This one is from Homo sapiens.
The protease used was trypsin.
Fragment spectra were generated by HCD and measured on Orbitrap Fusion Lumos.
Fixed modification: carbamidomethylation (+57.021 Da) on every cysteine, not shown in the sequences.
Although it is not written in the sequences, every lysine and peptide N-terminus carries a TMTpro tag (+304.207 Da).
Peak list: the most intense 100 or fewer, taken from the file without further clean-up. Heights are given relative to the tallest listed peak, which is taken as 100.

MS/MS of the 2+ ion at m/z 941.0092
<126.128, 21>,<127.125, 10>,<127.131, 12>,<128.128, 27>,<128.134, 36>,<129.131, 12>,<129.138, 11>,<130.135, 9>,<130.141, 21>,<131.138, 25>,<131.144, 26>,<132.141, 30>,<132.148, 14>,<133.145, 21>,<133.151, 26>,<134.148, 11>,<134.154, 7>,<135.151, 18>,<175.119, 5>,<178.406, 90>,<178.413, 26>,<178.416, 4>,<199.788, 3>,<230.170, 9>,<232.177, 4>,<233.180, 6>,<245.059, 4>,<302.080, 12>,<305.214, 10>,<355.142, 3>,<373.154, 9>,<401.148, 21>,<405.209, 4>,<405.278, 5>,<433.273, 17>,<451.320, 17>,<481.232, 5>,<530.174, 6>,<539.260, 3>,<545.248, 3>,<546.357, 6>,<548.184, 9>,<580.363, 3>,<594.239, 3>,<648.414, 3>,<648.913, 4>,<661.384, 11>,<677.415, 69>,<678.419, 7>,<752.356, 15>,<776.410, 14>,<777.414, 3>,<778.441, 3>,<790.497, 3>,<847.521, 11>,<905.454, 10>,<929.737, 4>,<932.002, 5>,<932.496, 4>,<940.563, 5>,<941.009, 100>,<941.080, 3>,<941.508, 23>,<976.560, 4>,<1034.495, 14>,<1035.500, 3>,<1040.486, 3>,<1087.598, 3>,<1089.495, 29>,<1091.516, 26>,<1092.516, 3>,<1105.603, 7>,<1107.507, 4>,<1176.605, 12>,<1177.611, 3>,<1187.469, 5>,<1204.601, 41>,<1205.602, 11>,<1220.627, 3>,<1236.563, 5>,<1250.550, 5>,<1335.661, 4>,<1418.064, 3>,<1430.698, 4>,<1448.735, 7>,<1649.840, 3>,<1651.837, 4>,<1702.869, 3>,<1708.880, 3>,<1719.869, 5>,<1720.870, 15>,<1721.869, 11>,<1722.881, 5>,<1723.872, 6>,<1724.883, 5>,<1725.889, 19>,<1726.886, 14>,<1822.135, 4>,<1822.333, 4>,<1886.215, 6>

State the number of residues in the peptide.
11 amino acid residues.

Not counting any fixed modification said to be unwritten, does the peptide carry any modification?
No.

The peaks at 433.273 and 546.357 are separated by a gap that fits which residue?
Spacing 113.084 -> leucine or isoleucine (L/I), residue mass 113.084.

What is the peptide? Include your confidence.
QLDDEEGLPEK (confident)

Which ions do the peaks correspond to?
126.13 → reporter
127.13 → reporter
127.13 → reporter
128.13 → reporter
128.13 → reporter
129.13 → reporter
129.14 → reporter
130.14 → reporter
130.14 → reporter
131.14 → reporter
131.14 → reporter
132.14 → reporter
132.15 → reporter
133.15 → reporter
133.15 → reporter
134.15 → reporter
134.15 → reporter
135.15 → reporter
305.21 → cleaved tag
405.28 → a(1)
433.27 → b(1)
451.32 → y(1)
546.36 → b(2)
580.36 → y(2)
661.38 → b(3)
677.42 → y(3)
678.42 → y(3)+i
776.41 → b(4)
777.41 → b(4)+i
790.50 → y(4)
847.52 → y(5)
905.45 → b(5)
932.00 → p-18^2
932.50 → p-18^2+i
941.01 → p^2
941.51 → p^2+i
976.56 → y(6)
1034.50 → b(6)
1035.50 → b(6)+i
1087.60 → y(7)-18
1091.52 → b(7)
1092.52 → b(7)+i
1105.60 → y(7)
1176.61 → a(8)
1177.61 → a(8)+i
1204.60 → b(8)
1205.60 → b(8)+i
1220.63 → y(8)
1335.66 → y(9)
1430.70 → b(10)
1448.74 → y(10)

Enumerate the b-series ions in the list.
b1, b2, b3, b4, b5, b6, b7, b8 and b10.

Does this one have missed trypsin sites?
Missed sites: 0.

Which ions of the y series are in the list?
y1, y2, y3, y4, y5, y6, y7, y8, y9 and y10.

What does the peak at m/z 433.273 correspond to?
m/z 433.273 is assigned as b(1), that is, the first residue (Q), charge 1+.